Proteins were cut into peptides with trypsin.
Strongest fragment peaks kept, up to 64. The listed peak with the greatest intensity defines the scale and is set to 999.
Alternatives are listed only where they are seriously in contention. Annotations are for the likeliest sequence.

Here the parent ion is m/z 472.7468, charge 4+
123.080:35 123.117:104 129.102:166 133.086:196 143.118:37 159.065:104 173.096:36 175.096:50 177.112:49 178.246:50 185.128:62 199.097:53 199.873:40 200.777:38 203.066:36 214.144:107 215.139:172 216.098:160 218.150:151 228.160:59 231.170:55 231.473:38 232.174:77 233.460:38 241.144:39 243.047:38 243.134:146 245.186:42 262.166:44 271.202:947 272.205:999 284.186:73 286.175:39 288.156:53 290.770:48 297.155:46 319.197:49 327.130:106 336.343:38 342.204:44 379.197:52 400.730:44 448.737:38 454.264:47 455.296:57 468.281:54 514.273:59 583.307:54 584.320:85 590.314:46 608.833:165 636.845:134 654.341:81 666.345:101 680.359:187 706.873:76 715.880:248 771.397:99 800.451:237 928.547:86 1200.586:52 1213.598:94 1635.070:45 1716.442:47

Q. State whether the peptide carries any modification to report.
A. Modifications to report: none.

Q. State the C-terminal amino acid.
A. K, that is, lysine.

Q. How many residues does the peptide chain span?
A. Residues: 17.

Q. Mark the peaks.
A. 218.150: y2 | 590.314: y5 | 800.451: y7 | 400.730: y7^2 | 928.547: y8 | 636.845: y11^2 | 680.359: y12^2 | 715.880: y13^2 | 243.134: b2 | 129.102: y1-H2O | 584.320: y10-H2O^2 | 706.873: y13-H2O^2 | 771.397: y14-NH3^2 | 215.139: a2 | 468.281: int EKPL | 583.307: int PLKED | 654.341: int PLKEDA

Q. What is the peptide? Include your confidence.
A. IESQASSQEKPLKEDAK [0.99]

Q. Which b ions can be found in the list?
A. b2.